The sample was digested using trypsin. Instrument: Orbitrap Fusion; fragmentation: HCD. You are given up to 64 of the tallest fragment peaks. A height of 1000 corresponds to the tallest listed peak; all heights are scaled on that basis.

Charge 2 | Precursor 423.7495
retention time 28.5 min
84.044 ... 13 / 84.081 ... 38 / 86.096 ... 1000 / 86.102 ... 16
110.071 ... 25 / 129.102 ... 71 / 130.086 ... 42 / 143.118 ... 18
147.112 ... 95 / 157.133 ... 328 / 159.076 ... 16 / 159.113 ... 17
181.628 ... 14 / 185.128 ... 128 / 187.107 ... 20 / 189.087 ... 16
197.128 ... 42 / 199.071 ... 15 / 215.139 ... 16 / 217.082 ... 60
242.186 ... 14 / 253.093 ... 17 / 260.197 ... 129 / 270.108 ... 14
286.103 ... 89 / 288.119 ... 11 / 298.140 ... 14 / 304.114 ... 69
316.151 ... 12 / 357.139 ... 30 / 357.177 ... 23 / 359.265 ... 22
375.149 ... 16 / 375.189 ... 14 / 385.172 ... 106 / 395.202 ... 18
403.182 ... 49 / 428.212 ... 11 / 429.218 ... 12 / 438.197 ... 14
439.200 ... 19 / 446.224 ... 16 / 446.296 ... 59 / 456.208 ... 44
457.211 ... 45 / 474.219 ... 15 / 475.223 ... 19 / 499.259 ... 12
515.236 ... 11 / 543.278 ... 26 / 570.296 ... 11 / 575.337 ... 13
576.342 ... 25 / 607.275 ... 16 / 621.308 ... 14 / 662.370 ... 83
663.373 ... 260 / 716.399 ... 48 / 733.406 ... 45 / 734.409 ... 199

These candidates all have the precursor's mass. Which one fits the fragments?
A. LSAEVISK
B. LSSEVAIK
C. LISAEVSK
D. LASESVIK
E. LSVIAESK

Option D, LASESVIK. Looking at matched b and y ions, we get 4 for A, 3 for B, 2 for C, 8 for D and 2 for E.

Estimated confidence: confident
Ions assigned:
86.096,imm L/I
157.133,a2+
260.197,y2+
185.128,b2+
147.112,y1+
286.103,int SES-H2O
662.370,y6+
129.102,y1-H2O+
304.114,int SES
217.082,int SE
446.296,y4+
403.182,int SESV
733.406,y7+
130.086,y1-NH3+
84.081,imm K-NH3
359.265,y3+
187.107,int SV
159.113,int SV-CO
159.076,int AS
189.087,int SE-CO
215.139,y4-NH3++
375.149,int ASES
199.071,int SE-H2O
270.108,int ASE-H2O
242.186,y2-H2O+
298.140,int ESV-H2O
84.044,imm E-H2O
575.337,y5+
316.151,int ESV
288.119,int ASE